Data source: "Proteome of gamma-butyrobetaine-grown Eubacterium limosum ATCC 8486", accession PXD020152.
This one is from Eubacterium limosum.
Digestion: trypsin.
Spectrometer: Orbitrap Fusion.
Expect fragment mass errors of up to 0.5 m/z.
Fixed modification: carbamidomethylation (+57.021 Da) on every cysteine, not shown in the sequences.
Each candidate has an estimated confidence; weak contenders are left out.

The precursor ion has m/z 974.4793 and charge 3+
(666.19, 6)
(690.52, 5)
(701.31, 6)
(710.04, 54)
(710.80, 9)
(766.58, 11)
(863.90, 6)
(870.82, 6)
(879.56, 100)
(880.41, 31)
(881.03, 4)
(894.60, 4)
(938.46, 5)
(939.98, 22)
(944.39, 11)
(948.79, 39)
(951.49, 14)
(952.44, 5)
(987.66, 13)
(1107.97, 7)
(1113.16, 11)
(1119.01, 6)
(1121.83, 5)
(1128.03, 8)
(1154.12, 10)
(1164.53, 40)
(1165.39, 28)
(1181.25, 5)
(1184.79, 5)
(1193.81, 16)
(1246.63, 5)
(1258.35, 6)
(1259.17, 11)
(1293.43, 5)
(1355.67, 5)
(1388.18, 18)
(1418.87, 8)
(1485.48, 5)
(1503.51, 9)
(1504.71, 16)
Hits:
  GEGYEPESVSEPELPGNQAGGFGLFIIK | 0.90
PTMs: none
Molecular formula: C132H197N31O44
Monoisotopic mass: 2920.4131 Da
Backbone bonds with an ion: 11 of 27
Protein: ATP-binding protein (B2M23_11785, A0AAC9QUU1)
Residues the ladder does not order: G1-Y4, P6-V9, P12-E13, P15-A19, G21-F22, G23-I27
Fragment annotation:
- 690.52: y6
- 710.04: y14(2+)
- 766.58: y15(2+)
- 879.56: y17(2+)
- 894.60: y8
- 944.39: y18(2+)
- 951.49: y9
- 952.44: y9+i
- 987.66: y19(2+)
- 1164.53: b11
- 1165.39: b11+i
- 1184.79: y23-H2O(2+)
- 1193.81: y23(2+)
- 1258.35: y24(2+)
- 1388.18: b27(2+)
- 1418.87: y14
- 1503.51: b14